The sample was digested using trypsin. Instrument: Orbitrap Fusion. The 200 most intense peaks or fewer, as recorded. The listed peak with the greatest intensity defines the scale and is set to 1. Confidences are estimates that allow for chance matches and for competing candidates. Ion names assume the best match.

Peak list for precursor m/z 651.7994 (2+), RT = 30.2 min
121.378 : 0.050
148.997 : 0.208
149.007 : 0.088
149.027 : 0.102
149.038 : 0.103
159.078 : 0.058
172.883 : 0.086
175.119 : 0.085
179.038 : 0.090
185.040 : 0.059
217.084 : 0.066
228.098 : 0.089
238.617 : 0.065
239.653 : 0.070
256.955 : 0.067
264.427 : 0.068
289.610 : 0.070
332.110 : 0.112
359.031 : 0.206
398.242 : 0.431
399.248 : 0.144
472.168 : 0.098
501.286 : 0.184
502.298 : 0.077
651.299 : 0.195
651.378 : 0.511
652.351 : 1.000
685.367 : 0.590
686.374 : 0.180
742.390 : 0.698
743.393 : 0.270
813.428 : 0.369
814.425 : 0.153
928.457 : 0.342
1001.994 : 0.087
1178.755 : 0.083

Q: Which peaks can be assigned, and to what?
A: 175.119 y1, 501.286 y4, 685.367 y6, 742.390 y7, 813.428 y8, 928.457 y9, 159.078 b2, 228.098 b3-H2O, 472.168 b5-H2O, 217.084 internal SE, 332.110 internal SED, 686.374 y6 M+1, 743.393 y7 M+1, 814.425 y8 M+1

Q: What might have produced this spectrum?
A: ASSEDAGPSPQTR (99%)

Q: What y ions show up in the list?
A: y1, y4, y6, y7, y8 and y9.